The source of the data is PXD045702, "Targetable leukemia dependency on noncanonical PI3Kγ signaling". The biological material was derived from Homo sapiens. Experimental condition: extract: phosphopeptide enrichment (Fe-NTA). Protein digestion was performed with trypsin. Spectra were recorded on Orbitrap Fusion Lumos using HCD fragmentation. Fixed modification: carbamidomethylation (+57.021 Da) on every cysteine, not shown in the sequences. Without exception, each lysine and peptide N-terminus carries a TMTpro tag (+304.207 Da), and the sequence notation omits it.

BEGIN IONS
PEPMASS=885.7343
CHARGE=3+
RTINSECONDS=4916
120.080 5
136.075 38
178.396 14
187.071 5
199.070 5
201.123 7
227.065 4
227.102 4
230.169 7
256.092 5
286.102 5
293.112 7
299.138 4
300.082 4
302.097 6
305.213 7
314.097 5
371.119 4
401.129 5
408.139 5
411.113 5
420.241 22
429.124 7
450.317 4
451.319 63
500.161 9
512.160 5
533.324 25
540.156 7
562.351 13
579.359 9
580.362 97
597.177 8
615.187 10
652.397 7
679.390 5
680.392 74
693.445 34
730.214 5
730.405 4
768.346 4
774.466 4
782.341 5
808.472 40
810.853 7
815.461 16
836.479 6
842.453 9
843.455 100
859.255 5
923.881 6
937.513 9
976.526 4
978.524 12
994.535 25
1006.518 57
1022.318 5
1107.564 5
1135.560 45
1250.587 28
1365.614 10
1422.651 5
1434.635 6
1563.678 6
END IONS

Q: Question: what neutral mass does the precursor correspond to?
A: Evaluating 3 × (m/z − 1.00728) gives 2654.181 Da.

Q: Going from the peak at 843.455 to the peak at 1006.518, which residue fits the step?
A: A gap of 163.063 fits tyrosine (Y), residue mass 163.063.

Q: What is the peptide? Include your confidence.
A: DIFYYEDDS[Phospho]EGEDIEK, probability 0.99

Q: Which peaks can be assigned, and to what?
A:
mz,ion
843.455,b4
580.362,y2
680.392,b3
451.319,y1
1006.518,b5
1135.560,b6
808.472,y4
136.075,Y immonium
693.445,y3
1250.587,b7
533.324,b2
994.535,y6
420.241,b1
815.461,a4
562.351,y2-H2O
978.524,a5
1365.614,b8
937.513,y5
305.213,whole tag
652.397,a3
293.112,internal-YE
302.097,internal-GED
1563.678,b10-H3PO4
1434.635,b9-H3PO4
187.071,internal-EG
120.080,F immonium
408.139,internal-YED
1107.564,a6
1422.651,y10-H3PO4
976.526,y6-H2O

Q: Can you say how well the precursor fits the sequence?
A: The deviation from the calculated m/z of 885.7343 is 0.0 ppm.

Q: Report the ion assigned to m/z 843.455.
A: The signal at m/z 843.455 is annotated b4: the first 4 residues (DIFY), charge 1+.

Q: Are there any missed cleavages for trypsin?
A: Count: 0.